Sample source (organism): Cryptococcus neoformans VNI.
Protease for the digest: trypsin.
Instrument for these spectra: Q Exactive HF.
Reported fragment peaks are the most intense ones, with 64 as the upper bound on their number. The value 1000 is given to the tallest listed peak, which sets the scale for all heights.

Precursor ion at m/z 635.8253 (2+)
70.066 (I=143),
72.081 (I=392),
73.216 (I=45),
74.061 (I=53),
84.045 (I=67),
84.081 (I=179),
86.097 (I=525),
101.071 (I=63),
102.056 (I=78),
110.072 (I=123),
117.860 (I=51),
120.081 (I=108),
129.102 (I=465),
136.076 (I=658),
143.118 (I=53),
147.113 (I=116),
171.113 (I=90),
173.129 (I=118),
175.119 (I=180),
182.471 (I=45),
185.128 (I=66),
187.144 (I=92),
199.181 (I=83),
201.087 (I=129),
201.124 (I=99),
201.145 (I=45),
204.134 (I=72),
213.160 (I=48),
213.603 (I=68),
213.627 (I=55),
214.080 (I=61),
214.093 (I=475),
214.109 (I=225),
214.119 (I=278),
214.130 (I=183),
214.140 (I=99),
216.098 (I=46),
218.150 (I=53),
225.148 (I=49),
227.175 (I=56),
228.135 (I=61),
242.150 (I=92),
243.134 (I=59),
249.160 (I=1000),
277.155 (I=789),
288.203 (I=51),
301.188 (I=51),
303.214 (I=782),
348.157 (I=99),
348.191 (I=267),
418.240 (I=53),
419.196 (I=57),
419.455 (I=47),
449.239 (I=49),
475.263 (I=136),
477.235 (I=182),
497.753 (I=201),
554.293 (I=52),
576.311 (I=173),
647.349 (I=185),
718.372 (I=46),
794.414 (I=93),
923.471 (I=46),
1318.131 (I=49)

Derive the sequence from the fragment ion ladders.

Converting the precursor at m/z 635.8253 (2+) to neutral mass gives 1269.636 Da.

y series | from C-terminus | start H2O + H+ (19.018):
y1 175.119: +156.101 = R
y2 303.214: +128.095 = K
y3 418.240: +115.026 = D
y4 475.263: +57.023 = G
y5 576.311: +101.048 = T
y6 647.349: +71.038 = A
y7 794.414: +147.065 = F
Mass difference, last y ion to MH+: 476.23 = unidentified residues

b ladder, read from the N-terminal end, beginning with a proton (1.007):
b2 277.155: +276.148 = maybe L/I + Y; order not shown
b3 348.191: +71.036 = A
b4 477.235: +129.044 = E

Together the steps give [276.148]AEFATGDKR, with each open stretch written as its mass.

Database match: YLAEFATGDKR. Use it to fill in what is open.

Gap 276.148 -> YL (276.147)
Whole peptide: calculated 1269.635 Da, measured 1269.636.

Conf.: confident, 99%
Matched peaks:
imm T: 74.061
imm E-H2O: 84.045
imm K-NH3: 84.081
imm L/I: 86.097
imm E: 102.056
imm F: 120.081
imm Y: 136.076
y1: 175.119
int LA: 185.128
int AE: 201.087
a2: 249.160
b2: 277.155
y2: 303.214
int AEF: 348.157
b3: 348.191
y3: 418.240
int AEFA: 419.196
a4: 449.239
y4: 475.263
b4: 477.235
y9^2: 497.753
y10^2: 554.293
y5: 576.311
y6: 647.349
y7: 794.414